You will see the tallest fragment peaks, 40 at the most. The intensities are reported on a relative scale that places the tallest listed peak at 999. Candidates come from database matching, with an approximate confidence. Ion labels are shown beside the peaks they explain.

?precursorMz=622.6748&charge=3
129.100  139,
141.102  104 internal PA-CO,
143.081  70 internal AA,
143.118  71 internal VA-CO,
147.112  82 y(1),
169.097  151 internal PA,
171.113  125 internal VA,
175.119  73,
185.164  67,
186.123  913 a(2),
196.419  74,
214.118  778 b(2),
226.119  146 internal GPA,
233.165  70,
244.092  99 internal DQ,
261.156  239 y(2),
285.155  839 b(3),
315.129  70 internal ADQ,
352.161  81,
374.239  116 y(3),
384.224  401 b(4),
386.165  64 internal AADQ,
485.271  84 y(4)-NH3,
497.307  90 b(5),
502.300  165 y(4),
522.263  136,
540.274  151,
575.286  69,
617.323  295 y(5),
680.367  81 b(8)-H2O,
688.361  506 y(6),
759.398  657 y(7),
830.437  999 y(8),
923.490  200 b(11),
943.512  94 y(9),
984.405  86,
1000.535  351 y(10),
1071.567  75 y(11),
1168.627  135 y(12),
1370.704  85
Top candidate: NVAVIGSGPAGLAAADQLNK
How sure: very high
PTMs: none
Calculated mass: 1865.0007 Da
Intensity explained: 89%
Bond coverage: 16 of 19
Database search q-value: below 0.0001
Species: Sordaria macrospora
Order not shown by the fragments: N1-V2, G6-G8

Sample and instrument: In terms of species, the sample is from Sordaria macrospora. Conditions of this sample: strain: R19027 (wild type); genotype: wild type; genome: PRJNA391581; material: mycelium; time: 7 days; medium: BMM liquid medium; method: trypsin digestion, pH 8. Cleaved with trypsin.